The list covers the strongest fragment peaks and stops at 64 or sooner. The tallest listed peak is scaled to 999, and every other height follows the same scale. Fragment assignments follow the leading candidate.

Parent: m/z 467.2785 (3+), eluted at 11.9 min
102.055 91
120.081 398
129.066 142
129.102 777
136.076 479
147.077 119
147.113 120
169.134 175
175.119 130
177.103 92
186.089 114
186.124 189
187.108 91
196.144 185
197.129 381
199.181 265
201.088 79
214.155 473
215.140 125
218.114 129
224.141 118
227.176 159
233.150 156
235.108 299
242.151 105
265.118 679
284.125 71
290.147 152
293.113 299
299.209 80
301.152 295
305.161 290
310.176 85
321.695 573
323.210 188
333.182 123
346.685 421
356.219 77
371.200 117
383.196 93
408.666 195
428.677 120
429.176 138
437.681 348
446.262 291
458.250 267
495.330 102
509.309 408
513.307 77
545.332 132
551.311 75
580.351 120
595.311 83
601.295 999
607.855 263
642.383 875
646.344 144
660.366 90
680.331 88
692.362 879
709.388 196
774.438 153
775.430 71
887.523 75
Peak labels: 102.055 = E immonium, 129.102 = y1-H2O, 147.113 = y1, 186.124 = b2, 299.209 = b3, 513.307 = b5, 551.311 = y9^2, 607.855 = y10^2, 646.344 = y5, 774.438 = y6, 887.523 = y7
Peptide matches:
* GKLDVIKEEQIK: 0.90
Mass error: +3.9 ppm | Share of listed intensity explained: 14% | Backbone bonds with an ion: 6 of 11 | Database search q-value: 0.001 | Stretches of unproven order: G1-K2, D4-V5, E8-I11

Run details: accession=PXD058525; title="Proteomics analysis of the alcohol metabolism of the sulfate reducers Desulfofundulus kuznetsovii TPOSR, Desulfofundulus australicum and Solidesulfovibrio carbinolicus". Enzyme used for proteolysis: trypsin. Instrument used: Orbitrap Exploris 480. Fragmentation used: HCD.